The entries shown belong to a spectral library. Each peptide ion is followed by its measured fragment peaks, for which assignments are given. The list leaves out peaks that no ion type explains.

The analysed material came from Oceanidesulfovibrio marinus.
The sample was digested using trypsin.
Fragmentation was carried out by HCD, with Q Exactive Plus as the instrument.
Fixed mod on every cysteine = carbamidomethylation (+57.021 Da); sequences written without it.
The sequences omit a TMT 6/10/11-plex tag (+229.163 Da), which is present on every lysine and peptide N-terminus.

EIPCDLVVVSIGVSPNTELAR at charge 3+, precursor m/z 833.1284
171.1490 8 int. VV-CO
173.1283 5 int. SI-CO
175.1186 10 y1
187.1074 5 int. VS
199.1438 9 int. VV
201.1234 5 int. SI
230.1698 24 whole tag
246.1548 4 y2
258.1445 5 int. SIG
268.1649 24 int. VVS-H2O
286.1751 5 int. VVS
357.2126 6 int. VSIG
359.2392 6 y3
373.1164 13 int. PCD
400.7167 4 y7++
472.2960 36 b2
671.8677 5 y13++
729.3803 3 b4
800.4250 44 y7
844.4057 59 b5
887.4570 56 y8
957.4903 47 b6
986.5259 34 y9
1043.5471 100 y10
1056.5586 47 b7
1155.6284 18 b8
1156.6311 24 y11
1243.6621 22 y12
1254.6924 5 b9
1323.7173 9 b10-H2O
1342.7335 9 y13
Est. probability: 85%
Competing matches: IEPCDLVVVSIGVSPNTELAR, probability 5%

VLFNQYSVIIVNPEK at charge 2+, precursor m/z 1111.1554
136.0755 10 immonium Y
227.1023 7 int. PE
230.1699 50 whole tag
301.2431 15 a1
329.2379 50 b1
376.2749 47 y1
442.3219 36 b2
589.3901 23 b3
602.3704 100 y3
703.4332 16 b4
716.4135 59 y4
803.4964 5 a5
815.4819 31 y5
831.4921 26 b5
928.5663 31 y6
994.5560 21 b6
1041.6509 23 y7
1081.5867 16 b7
1102.1490 7 p-H2O++
1102.6423 39 p-NH3++
1140.7148 7 y8
1162.6449 11 b8-H2O
1180.6482 33 b8
1227.7505 15 y9
1293.7402 28 b9
1390.8142 11 y10
1406.8236 20 b10
1505.8933 18 b11
1619.9346 15 b12
1632.9186 7 y12
1893.0571 5 y14
Est. probability: 99%

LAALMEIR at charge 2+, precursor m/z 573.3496
102.0553 4 immonium E
104.0532 7 immonium M
112.0870 4 immonium R-NH3
157.1080 1 y1-H2O
158.0923 9 y1-NH3
175.1189 42 y1
230.1701 31 whole tag
261.0893 3 int. ME
270.1917 1 y2-H2O
271.1764 11 y2-NH3
288.2026 100 y2
315.2587 9 a1
343.2535 20 b1
400.2189 1 y3-NH3
414.2910 10 b2
485.3285 15 b3
548.2852 2 y4
564.3423 4 p-H2O++
570.4172 1 a4
598.4119 28 b4
661.3711 2 y5
701.4568 2 a5
729.4528 20 b5
732.4095 6 y6
803.4438 14 y7
830.5031 6 a6
858.4954 48 b6
Est. probability: 99%

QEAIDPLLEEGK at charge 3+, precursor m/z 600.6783
102.0553 35 immonium E
230.1700 28 whole tag
376.2748 41 y1
433.2966 87 y2
487.2707 19 b2
558.3077 34 b3
562.3389 62 y3
671.3923 24 b4
673.3685 11 y4-H2O
691.3817 59 y4
786.4182 100 b5
804.4666 24 y5
883.4742 10 b6
996.5551 38 b7
Est. probability: 99%

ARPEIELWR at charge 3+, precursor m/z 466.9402
102.0555 11 immonium E
112.0872 14 immonium R-NH3
158.0922 29 y1-NH3
159.0915 90 immonium W
175.1188 100 y1
229.1576 38 b2++
230.1703 24 whole tag
269.1703 18 b3-NH3++
301.2066 7 b1
342.2054 21 b4++
344.1713 10 y2-NH3
361.1977 19 y2
440.2812 40 b2-NH3
463.2690 68 b6++
474.2816 32 y3
519.8110 55 b7++
585.3159 14 y4-H2O
603.3242 47 y4
612.8505 16 b8++
666.3764 35 b4-NH3
716.4074 22 y5
925.5300 11 b6
942.5045 17 y7
1038.6156 10 b7
Est. probability: 99%

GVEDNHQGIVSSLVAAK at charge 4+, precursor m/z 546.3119
110.0715 10 immonium H
115.0868 8 int. AA-CO
143.0813 5 int. AA
143.1177 9 int. GI-CO
171.1126 9 int. GI
230.1698 27 whole tag
376.2749 77 y1
441.2178 6 b6++
447.3120 96 y2
505.2477 20 b7++
518.3493 100 y3
525.2488 5 b8-NH3++
533.7588 40 b8++
581.7899 5 b9-NH3++
590.3007 69 b9++
617.4178 20 y4
630.3290 9 b4
639.8347 42 b10++
674.3449 21 b11-H2O++
683.3528 16 b11++
717.8617 53 b12-H2O++
726.8654 14 b12++
774.4044 25 b13-H2O++
783.4064 4 b13++
881.4305 6 b6
Est. probability: 99%